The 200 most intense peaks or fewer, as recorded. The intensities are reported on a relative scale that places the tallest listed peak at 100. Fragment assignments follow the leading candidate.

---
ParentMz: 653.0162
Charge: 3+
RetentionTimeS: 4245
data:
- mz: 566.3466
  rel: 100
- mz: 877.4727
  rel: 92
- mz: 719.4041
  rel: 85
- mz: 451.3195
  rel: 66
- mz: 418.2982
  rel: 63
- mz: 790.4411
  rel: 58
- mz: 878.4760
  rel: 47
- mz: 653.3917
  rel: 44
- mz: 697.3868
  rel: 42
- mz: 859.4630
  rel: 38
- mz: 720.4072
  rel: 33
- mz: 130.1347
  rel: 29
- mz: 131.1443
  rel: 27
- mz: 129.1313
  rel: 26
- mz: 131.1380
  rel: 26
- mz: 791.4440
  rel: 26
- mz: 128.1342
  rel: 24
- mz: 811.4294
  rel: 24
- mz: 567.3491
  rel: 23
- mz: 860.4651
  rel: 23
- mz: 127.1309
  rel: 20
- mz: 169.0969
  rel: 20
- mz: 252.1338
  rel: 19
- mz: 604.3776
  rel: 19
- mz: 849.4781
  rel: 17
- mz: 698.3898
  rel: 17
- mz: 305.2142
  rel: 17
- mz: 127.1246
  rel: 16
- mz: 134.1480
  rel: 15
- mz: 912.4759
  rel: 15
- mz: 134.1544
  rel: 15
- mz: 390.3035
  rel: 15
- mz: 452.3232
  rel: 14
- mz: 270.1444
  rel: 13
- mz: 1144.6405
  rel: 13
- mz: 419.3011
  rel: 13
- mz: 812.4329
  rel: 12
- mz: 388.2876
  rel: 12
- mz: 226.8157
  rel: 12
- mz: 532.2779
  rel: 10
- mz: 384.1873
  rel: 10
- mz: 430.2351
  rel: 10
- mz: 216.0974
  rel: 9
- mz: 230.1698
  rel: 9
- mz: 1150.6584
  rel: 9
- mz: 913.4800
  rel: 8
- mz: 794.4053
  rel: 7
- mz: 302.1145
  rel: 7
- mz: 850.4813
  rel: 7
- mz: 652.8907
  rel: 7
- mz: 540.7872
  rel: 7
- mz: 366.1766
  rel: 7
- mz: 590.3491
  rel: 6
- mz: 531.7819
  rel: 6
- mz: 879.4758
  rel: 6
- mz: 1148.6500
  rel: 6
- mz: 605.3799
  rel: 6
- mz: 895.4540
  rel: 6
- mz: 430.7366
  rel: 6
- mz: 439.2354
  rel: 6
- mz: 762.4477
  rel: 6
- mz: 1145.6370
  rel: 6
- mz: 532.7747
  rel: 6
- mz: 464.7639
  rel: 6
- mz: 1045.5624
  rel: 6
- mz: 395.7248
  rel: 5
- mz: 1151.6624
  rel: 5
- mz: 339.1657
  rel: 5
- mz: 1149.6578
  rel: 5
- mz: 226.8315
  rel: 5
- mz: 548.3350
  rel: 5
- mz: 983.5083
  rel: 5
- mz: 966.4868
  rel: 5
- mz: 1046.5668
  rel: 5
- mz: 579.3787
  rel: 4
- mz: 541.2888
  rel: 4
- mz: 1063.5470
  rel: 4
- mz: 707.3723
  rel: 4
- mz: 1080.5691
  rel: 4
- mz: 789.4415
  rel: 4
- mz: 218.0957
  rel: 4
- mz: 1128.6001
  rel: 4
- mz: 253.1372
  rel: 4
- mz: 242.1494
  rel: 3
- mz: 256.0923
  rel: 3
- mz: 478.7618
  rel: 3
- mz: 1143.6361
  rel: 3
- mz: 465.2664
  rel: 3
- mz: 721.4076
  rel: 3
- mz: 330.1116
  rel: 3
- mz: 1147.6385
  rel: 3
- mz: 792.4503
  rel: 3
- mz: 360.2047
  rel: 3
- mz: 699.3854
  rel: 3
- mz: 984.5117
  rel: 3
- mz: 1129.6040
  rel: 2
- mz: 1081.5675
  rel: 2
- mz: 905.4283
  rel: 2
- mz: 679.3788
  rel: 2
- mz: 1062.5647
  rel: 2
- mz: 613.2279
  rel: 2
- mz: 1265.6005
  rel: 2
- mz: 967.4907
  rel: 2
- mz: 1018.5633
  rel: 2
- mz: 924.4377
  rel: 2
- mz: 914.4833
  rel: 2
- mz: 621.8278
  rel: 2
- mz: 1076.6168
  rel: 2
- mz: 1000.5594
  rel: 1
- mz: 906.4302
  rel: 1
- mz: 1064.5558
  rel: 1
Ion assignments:
  451.3195 y1+ +K(tmtpro)
  566.3466 y2+ +D
  697.3868 y3+ +M
  811.4294 y4+ +N
  912.4759 y5+ +T
  983.5083 y6+ +A
  1080.5691 y7+ +P
  540.7872 y7++
  418.2982 b1+ +(tmtpro)-I
  604.3776 b2+ +W
  719.4041 b3+ +D
  790.4411 b4+ +A
  877.4727 b5+ +S
  1045.5624 b7+ +PA
  548.3350 y2-H2O+
  679.3788 y3-H2O+
  794.4053 y4-NH3+
  895.4540 y5-NH3+
  966.4868 y6-NH3+
  1062.5647 y7-H2O+
  1063.5470 y7-NH3+
  531.7819 y7-H2O++
  532.2779 y7-NH3++
  859.4630 b5-H2O+
  1128.6001 b8-H2O+
  390.3035 a1+
  762.4477 a4+
  849.4781 a5+
  169.0969 int PA
  216.0974 int TN
  252.1338 int PAT-H2O
  270.1444 int PAT
  302.1145 int WD
  384.1873 int PATN
  305.2142 whole tag
  127.1246 reporter
  127.1309 reporter
  128.1342 reporter
  129.1313 reporter
  130.1347 reporter
  131.1380 reporter
  131.1443 reporter
  134.1480 reporter
  134.1544 reporter
  253.1372 int PAT-H2O M+1
  419.3011 b1+ M+1
  452.3232 y1+ M+1
  532.7747 y7-NH3++ M+1
  541.2888 y7++ M+1
  567.3491 y2+ M+1
  605.3799 b2+ M+1
  698.3898 y3+ M+1
  720.4072 b3+ M+1
  721.4076 b3+ M+2
  791.4440 b4+ M+1
  792.4503 b4+ M+2
  812.4329 y4+ M+1
  850.4813 a5+ M+1
  860.4651 b5-H2O+ M+1
  878.4760 b5+ M+1
  879.4758 b5+ M+2
  913.4800 y5+ M+1
  914.4833 y5+ M+2
  967.4907 y6-NH3+ M+1
  984.5117 y6+ M+1
  1046.5668 b7+ M+1
  1064.5558 y7-NH3+ M+1
  1081.5675 y7+ M+1
  1129.6040 b8-H2O+ M+1
Peptide call: (tmtpro)-IWDASPATNMDK(tmtpro)
Confidence in the match: secure, 99%
PTMs: a TMTpro tag on the N-terminus and a TMTpro tag on K12
Chemical formula: C74[13C]14H139N17[15N]4O26S
Mass error: -0.2 ppm
Bonds covered: 11 of 11
From protein: Citrate synthase (cit, Q6MK98)
Species: Bdellovibrio bacteriovorus
Stretches of unproven order: none

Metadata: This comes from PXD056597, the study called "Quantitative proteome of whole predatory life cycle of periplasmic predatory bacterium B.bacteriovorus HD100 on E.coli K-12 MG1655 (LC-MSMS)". The sample was obtained from Bdellovibrio bacteriovorus HD100. Sample details: strain: HD100 and K-12 MG1655; material: cell pellet; genotype: wild type; medium: Ca/HEPES buffer. Proteolytic enzyme: trypsin. Mass spectrometer used: Orbitrap Fusion Lumos.